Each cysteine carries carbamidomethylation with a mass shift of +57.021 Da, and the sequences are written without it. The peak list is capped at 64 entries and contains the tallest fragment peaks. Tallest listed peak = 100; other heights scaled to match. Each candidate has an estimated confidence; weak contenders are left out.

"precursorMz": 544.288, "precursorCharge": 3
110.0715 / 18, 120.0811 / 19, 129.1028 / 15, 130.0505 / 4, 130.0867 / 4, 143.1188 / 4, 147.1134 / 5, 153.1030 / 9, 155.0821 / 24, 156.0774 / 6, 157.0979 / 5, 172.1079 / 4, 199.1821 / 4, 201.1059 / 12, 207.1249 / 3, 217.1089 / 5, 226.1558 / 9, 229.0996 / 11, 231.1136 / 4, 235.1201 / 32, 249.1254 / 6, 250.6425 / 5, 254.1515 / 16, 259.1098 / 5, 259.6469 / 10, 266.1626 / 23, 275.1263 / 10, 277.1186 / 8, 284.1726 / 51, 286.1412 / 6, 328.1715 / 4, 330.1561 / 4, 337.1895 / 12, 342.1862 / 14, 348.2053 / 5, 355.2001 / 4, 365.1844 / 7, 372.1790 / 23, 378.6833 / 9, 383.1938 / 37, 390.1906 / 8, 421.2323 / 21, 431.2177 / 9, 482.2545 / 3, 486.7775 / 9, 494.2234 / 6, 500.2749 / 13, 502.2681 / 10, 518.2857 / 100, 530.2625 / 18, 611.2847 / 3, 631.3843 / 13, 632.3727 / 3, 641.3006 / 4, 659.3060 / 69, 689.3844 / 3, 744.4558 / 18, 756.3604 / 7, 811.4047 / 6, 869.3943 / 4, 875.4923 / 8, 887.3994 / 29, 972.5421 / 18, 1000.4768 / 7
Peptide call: PGVEFEPMLIPHHK
Confidence in the match: 0.99
Could also be: nothing close
Modified residues: none; Monoisotopic mass: 1629.8337 Da; Backbone bonds with an ion: 12 of 13; Taxon: Homo sapiens; Precursor neutral mass: 1629.842 Da; Stretches of unproven order: P1-G2
Annotation: 110.0715 (H immonium); 120.0811 (F immonium); 129.1028 (y1-H2O+); 130.0867 (y1-NH3+); 147.1134 (y1+); 155.0821 (b2+); 157.0979 (int(GV)); 201.1059 (int(PM-CO)); 207.1249 (int(PH-CO)); 226.1558 (a3+); 229.0996 (int(PM)); 235.1201 (int(PH)); 249.1254 (int(EF-CO)); 254.1515 (b3+); 259.1098 (int(EF-H2O)); 259.6469 (y4++); 266.1626 (y2-H2O+); 275.1263 (int(HH)); 277.1186 (int(EF)); 284.1726 (y2+); 286.1412 (int(GVE)); 342.1862 (int(PML)); 348.2053 (int(IPH)); 355.2001 (a4+); 365.1844 (b4-H2O+); 372.1790 (int(PHH)); 383.1938 (b4+); 421.2323 (y3+); 486.7775 (y8++); 500.2749 (y4-H2O+); 502.2681 (a5+); 518.2857 (y4+); 530.2625 (b5+); 641.3006 (b6-H2O+); 659.3060 (b6+); 689.3844 (int(PMLIPH)); 744.4558 (y6+); 756.3604 (b7+); 869.3943 (b8-H2O+); 875.4923 (y7+); 887.3994 (b8+); 972.5421 (y8+); 1000.4768 (b9+)

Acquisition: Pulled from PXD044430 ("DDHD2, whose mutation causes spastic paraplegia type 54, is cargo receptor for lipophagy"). Organism of origin: Homo sapiens. Conditions of this sample: strain: 293T; material: cell lysate; genotype: FLAG-DDHD2 overexpression; treatment: oleic acid; extract: anti-FLAG immunoprecipitation. Digestion protease: trypsin. These are HCD spectra acquired on Orbitrap Fusion Lumos.